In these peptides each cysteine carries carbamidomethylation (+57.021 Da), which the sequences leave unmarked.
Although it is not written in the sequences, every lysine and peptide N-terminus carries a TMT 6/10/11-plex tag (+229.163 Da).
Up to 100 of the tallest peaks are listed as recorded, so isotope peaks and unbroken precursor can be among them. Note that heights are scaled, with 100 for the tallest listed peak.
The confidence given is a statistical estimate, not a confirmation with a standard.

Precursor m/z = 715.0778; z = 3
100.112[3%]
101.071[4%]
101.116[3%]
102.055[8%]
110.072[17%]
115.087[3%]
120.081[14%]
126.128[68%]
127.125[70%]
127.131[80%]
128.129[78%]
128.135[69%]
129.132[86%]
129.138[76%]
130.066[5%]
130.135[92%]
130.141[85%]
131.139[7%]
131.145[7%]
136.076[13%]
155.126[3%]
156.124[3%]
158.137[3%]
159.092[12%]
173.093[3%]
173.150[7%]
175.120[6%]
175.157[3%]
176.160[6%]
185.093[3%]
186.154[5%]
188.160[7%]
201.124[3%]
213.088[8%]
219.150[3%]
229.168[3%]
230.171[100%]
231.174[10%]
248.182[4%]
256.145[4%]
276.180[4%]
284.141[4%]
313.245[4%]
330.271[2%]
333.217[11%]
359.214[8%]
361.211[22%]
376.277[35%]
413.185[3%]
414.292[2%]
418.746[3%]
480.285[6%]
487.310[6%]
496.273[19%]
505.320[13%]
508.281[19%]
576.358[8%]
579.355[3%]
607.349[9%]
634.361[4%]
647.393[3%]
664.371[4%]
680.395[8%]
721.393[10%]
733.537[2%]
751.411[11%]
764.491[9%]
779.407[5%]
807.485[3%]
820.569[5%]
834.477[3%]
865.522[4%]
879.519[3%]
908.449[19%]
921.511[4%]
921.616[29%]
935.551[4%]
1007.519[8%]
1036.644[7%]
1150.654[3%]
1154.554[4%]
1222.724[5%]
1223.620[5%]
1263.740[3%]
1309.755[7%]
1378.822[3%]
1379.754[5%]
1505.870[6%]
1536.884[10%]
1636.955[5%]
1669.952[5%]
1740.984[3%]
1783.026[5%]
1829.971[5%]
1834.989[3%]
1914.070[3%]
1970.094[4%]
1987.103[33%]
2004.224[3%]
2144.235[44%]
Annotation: 376.28 -> y1 +K, 733.54 -> y2 +K, 820.57 -> y3 +S, 921.62 -> y4 +T, 1036.64 -> y5 +D, 1222.72 -> y6 +W, 1309.76 -> y7 +S, 1536.88 -> y10 +GGL, 1783.03 -> y12 +FV, 361.21 -> b1 +M, 508.28 -> b2 +F, 607.35 -> b3 +V, 664.37 -> b4 +G, 721.39 -> b5 +G, 834.48 -> b6 +L, 921.51 -> b7 +S, 333.22 -> a1, 480.29 -> a2, 579.36 -> a3, 120.08 -> immonium F, 159.09 -> immonium W, 230.17 -> tag ion, 126.13 -> reporter ion, 127.13 -> reporter ion, 127.13 -> reporter ion, 128.13 -> reporter ion, 128.14 -> reporter ion, 129.13 -> reporter ion, 129.14 -> reporter ion, 130.14 -> reporter ion, 130.14 -> reporter ion, 131.14 -> reporter ion, 131.15 -> reporter ion, 231.17 -> tag ion isotope
Rank 1: MFVGGLSWDTSKK [99%]
Modified residues: only the fixed ones
Precursor mass error: -0.0 ppm
Bond coverage: 12 of 12
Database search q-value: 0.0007
Observed mass: 2142.212 Da
Order taken from the database: none

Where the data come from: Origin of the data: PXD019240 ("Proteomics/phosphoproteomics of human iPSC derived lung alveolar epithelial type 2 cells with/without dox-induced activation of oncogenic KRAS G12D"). The specimen is from Homo sapiens. Sample details: strain: iPSC line with NKX2-1 GFP and SFTPC tdTomato reporters; material: iPSC-derived alveolar epithelial type 2 cells; genotype: doxycycline-inducible KRAS G12D in AAVS1; extract: whole proteome; tmt mix: doxycycline vs vehicle. Cleaved with trypsin. What were the spectra measured on? Q Exactive HF-X. Peaks come from MaxQuant's processed lists, in which most multiply charged fragments are given as 1+.